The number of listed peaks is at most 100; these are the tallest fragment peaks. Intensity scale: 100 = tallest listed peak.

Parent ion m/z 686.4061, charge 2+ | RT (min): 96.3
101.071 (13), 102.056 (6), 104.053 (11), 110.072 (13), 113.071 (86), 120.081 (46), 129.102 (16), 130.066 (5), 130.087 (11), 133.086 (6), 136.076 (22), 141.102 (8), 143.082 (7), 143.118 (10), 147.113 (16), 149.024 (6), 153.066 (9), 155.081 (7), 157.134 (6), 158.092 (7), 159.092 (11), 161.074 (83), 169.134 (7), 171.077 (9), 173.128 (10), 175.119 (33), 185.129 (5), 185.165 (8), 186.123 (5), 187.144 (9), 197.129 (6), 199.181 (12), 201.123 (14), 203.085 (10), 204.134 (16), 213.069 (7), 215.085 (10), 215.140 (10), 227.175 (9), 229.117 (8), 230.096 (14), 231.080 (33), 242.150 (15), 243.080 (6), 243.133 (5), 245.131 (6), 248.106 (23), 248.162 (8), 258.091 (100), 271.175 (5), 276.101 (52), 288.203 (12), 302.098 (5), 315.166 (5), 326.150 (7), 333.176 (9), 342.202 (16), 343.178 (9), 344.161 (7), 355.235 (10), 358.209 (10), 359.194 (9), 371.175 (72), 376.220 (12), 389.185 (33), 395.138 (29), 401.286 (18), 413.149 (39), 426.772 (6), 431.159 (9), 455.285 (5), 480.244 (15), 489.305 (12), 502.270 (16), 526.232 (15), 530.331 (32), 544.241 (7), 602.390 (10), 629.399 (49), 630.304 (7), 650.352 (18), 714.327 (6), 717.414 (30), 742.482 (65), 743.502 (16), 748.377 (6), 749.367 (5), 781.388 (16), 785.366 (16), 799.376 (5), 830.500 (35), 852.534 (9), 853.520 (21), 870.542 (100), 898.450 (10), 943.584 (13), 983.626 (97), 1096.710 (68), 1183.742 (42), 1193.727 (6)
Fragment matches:
y1 175.119
y2 288.203
y3 401.286
y4 530.331
y5 629.399
y6 742.482
y7 870.542
y8 983.626
y9 1096.710
y10 1183.742
b2 276.101
b3 389.185
b4 502.270
y1-NH3 158.092
y2-NH3 271.175
y7-H2O 852.534
y7-NH3 853.520
y7-H2O^2+ 426.772
b2-H2O 258.091
b3-H2O 371.175
a1 161.074
a2 248.106
int SL-CO 173.128
int LL-CO 199.181
int SL 201.123
int EI-CO 215.140
int LL 227.175
int VE 229.117
int LQ 242.150
int EI 243.133
int LVE 342.202
int LLQ 355.235
int LVEI 455.285
immonium Q 101.071
immonium E 102.056
immonium M 104.053
Likeliest peptide: [Carbamidomethyl]-MSLLQLVEILR, 0.80 / M[Carbamidomethyl]SLLQLVEILR, 0.10
Too few site-determining ions to place the modification firmly.
Source protein: Unconventional myosin-Ic (Myo1c, Q9WTI7) | Position in protein: 606-616 | Organism: Mus musculus

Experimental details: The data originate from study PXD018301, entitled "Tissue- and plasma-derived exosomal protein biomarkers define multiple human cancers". The study covers Homo sapiens and Mus musculus. The digestion used trypsin. Note that fragmentation was by HCD.